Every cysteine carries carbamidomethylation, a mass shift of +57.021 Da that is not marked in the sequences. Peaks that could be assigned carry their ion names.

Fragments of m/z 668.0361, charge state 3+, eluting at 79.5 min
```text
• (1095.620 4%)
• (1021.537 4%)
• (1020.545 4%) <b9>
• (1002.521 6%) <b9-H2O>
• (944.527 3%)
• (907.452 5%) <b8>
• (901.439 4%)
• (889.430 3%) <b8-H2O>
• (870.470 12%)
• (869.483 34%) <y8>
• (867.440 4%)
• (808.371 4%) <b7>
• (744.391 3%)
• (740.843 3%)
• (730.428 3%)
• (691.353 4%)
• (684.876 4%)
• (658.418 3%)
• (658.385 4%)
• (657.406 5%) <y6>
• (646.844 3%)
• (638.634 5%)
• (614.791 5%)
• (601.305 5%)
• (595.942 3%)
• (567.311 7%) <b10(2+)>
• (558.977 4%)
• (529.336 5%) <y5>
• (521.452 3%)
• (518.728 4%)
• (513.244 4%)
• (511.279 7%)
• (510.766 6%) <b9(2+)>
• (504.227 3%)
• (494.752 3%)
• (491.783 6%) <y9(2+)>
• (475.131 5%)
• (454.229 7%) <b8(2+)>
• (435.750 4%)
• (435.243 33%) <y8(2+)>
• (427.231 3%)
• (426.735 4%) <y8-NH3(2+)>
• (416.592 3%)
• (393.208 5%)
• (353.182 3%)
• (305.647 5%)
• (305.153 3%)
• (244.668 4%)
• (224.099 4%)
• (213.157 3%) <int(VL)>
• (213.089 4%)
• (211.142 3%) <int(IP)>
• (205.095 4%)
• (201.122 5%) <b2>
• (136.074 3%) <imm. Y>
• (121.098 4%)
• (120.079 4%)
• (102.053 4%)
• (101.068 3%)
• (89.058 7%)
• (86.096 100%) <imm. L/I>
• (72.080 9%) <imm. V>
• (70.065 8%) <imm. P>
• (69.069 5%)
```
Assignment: SISK(carb)AYDVLIPDQGIALR
Reliability: 0.25
Observed mass: 2001.086 Da

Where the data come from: Taxonomy: Morus alba. Digested with trypsin. Instrument = 6550 iFunnel Q-TOF LC/MS; fragmentation = CID.